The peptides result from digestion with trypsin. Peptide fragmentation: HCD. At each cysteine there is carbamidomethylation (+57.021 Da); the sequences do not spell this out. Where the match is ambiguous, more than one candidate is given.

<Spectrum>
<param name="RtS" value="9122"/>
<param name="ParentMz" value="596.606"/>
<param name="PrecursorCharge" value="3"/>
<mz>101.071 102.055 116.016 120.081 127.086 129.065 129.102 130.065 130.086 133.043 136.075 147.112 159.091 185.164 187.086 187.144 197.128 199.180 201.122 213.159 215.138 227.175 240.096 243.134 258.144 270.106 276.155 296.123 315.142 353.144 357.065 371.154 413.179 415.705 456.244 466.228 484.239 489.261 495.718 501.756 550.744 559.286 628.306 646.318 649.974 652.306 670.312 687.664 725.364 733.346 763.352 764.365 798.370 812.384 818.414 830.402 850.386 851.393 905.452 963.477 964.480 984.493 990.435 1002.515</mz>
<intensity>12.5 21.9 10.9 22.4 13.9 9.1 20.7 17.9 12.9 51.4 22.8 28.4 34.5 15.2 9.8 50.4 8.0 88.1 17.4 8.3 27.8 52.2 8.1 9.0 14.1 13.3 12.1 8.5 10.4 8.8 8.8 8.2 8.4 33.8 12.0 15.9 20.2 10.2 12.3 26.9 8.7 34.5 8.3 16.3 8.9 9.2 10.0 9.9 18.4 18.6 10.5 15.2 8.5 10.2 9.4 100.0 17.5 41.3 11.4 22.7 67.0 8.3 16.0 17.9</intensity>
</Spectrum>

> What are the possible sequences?
GPDTLWQCPSSPWEK (prob. 99%)

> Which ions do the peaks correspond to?
* 830.402 = y7
* 133.043 = imm(C(cam))
* 559.286 = y4
* 159.091 = imm(W)
* 415.705 = y7²⁺
* 147.112 = y1
* 102.055 = imm(E)
* 129.102 = y1-H2O
* 484.239 = b5
* 733.346 = y6
* 646.318 = y5
* 990.435 = y8
* 466.228 = b5-H2O
* 258.144 = y2-H2O
* 127.086 = a2
* 270.106 = b3
* 130.086 = y1-NH3
* 101.071 = imm(Q)
* 495.718 = y8²⁺
* 276.155 = y2
* 456.244 = a5
* 812.384 = y7-H2O
* 670.312 = b6
* 652.306 = b6-H2O
* 353.144 = b4-H2O
* 550.744 = y9-H2O²⁺
* 798.370 = b7
* 413.179 = internal PWE
* 628.306 = y5-H2O
* 371.154 = b4

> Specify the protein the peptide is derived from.
Scavenger receptor cysteine-rich type 1 protein M130 (CD163, Q86VB7), residues 898 to 912.

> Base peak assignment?
The signal at m/z 830.402 is annotated y7: the last 7 residues (PSSPWEK), charge 1+.

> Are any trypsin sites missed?
None present.